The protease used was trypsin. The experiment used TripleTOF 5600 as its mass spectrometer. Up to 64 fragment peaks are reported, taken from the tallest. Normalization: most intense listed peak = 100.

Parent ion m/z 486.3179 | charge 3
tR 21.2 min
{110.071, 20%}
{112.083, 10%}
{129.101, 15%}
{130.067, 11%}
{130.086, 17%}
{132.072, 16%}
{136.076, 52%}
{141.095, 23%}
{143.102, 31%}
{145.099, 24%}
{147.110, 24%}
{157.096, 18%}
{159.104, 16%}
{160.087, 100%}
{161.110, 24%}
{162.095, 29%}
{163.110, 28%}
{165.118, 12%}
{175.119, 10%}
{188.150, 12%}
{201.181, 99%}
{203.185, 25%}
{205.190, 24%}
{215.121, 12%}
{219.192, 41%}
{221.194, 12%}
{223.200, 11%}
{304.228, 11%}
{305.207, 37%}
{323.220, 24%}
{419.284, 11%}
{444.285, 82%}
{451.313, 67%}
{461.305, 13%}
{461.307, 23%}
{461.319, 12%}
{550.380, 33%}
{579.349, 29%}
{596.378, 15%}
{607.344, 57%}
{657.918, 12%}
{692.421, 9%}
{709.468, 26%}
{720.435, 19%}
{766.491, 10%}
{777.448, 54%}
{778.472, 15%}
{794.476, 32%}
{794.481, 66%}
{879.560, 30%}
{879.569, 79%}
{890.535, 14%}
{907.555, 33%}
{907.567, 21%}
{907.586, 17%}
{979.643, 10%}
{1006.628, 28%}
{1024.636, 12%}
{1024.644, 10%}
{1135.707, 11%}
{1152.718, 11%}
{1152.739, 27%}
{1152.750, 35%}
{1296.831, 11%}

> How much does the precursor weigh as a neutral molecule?
Taking the proton mass 1.00728 off the m/z and then multiplying by 3 gives 1455.932 Da.

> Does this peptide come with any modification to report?
Yes, record an iTRAQ 8-plex tag on the N-terminus and an iTRAQ 8-plex tag on K7.

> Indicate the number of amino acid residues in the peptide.
It contains 7 residues.

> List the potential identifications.
[iTRAQ8plex]-RYIGIVK[iTRAQ8plex], good

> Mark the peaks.
* 451.313 = y1
* 550.380 = y2
* 461.319 = b1
* 794.481 = b4
* 907.567 = b5
* 1006.628 = b6
* 607.344 = b2-NH3
* 720.435 = b3-NH3
* 777.448 = b4-NH3
* 890.535 = b5-NH3
* 596.378 = a2
* 709.468 = a3
* 879.569 = a5
* 136.076 = Imm-Y